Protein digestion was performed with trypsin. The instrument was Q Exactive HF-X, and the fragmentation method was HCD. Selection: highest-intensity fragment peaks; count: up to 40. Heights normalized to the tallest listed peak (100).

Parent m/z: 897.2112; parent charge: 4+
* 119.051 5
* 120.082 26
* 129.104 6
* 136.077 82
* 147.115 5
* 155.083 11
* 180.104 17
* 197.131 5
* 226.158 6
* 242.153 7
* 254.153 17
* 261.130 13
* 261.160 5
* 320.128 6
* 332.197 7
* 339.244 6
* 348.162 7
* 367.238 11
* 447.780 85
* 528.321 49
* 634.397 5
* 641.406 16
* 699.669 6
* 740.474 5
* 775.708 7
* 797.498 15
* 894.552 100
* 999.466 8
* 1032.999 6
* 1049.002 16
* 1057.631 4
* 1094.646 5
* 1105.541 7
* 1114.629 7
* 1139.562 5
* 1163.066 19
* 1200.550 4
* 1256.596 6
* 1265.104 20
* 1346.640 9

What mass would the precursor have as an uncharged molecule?
The m/z less the proton mass (1.00728), all multiplied by 4, is 3584.816 Da.

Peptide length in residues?
Residue count: 33.

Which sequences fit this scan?
LM(ox)SPSPVHYGDKPNENTNVIDFGYPGVLPVANK, probability 99%

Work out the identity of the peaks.
147.115: y1; 261.160: y2; 332.197: y3; 528.321: y5; 641.406: y6; 740.474: y7; 797.498: y8; 894.552: y9; 447.780: y9++; 1114.629: y11; 261.130: b2; 348.162: b3; 1200.550: b11; 999.466: b18++; 1049.002: b19++; 699.669: b19+++; 1105.541: b20++; 1163.066: b21++; 775.708: b21+++; 1265.104: b23++; 1346.640: b24++; 129.104: y1-H2O; 197.131: b2-CH4SO; 1256.596: b23-NH3++; 155.083: int PG; 226.158: int KP; 254.153: int PGV; 320.128: int DFG; 367.238: int PGVL; 120.082: immonium F; 136.077: immonium Y

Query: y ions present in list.
y1, y2, y3, y5, y6, y7, y8, y9 and y11.

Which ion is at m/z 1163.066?
m/z: 1163.066 | Ion: b21++ | Description: the first 21 residues (LMSPSPVHYGDKPNENTNVID), charge 2+